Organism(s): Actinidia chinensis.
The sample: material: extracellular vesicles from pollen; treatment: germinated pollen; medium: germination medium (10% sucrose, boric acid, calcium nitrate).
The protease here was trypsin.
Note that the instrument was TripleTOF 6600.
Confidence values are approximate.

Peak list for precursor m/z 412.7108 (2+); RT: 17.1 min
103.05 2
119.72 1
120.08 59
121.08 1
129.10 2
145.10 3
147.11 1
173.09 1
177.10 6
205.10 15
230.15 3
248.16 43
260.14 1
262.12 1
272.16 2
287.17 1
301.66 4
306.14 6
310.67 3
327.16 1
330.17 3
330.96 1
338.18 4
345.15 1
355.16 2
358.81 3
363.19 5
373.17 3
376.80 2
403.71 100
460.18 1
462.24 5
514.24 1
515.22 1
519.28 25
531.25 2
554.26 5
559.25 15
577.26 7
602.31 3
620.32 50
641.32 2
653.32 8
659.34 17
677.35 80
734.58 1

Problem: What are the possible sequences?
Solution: FGTGVDTK (99%)

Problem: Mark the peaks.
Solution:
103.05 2 unknown
119.72 1 unknown
120.08 59 imm. F
121.08 1 unknown
129.10 2 y_1-H2O
145.10 3 unknown
147.11 1 y_1
173.09 1 unknown
177.10 6 a_2
205.10 15 b_2
230.15 3 y_2-H2O
248.16 43 y_2
260.14 1 y_5++
262.12 1 unknown
272.16 2 unknown
287.17 1 unknown
301.66 4 y_6-H2O++
306.14 6 b_3
310.67 3 y_6++
327.16 1 unknown
330.17 3 y_7-H2O++
330.96 1 unknown
338.18 4 unknown
345.15 1 b_4-H2O
355.16 2 unknown
358.81 3 unknown
363.19 5 y_3
373.17 3 internal-TGVD
376.80 2 unknown
403.71 100 precursor-H2O++
460.18 1 unknown
462.24 5 b_5
514.24 1 unknown
515.22 1 unknown
519.28 25 y_5
531.25 2 unknown
554.26 5 unknown
559.25 15 b_6-H2O
577.26 7 b_6
602.31 3 y_6-H2O
620.32 50 y_6
641.32 2 unknown
653.32 8 unknown
659.34 17 y_7-H2O
677.35 80 y_7
734.58 1 unknown

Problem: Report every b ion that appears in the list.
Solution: b2, b3, b5 and b6.